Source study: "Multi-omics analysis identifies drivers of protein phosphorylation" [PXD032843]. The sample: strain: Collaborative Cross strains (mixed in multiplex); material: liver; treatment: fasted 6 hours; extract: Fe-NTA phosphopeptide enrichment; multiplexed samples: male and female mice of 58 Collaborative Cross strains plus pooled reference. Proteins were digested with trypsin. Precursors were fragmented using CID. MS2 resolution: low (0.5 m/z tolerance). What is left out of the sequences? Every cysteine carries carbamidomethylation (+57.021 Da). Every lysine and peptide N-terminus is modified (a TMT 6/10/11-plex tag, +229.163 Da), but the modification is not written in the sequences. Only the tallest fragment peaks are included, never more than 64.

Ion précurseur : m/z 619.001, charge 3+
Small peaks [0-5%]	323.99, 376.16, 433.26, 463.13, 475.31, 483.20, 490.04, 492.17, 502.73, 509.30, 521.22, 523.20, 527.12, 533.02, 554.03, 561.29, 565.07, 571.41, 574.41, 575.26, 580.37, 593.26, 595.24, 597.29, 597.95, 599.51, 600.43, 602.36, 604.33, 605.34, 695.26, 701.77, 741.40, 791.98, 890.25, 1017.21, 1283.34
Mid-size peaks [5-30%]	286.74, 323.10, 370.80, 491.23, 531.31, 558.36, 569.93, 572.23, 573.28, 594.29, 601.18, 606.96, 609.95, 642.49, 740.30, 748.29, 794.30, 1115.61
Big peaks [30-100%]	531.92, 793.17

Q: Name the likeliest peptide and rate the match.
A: NNS[Phospho]PAPPQPAPVK (prob. 0.99)

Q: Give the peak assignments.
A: 286.74 [y3(2+)], 370.80 [y5(2+)], 376.16 [y1], 483.20 [y7(2+)], 509.30 [b8-H3PO4(2+)], 527.12 [b3-H3PO4], 531.92 [y8(2+)], 572.23 [y3], 573.28 [y3+i], 593.26 [b10-H3PO4(2+)], 642.49 [b10(2+)], 695.26 [b5-H3PO4], 740.30 [y5 or b12(2+)], 793.17 [b5], 794.30 [b5+i], 890.25 [b6]

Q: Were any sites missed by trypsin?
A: No site was missed.

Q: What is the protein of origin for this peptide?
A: Cyclin-dependent kinase 12 (Cdk12, Q14AX6), residues 1077 to 1089.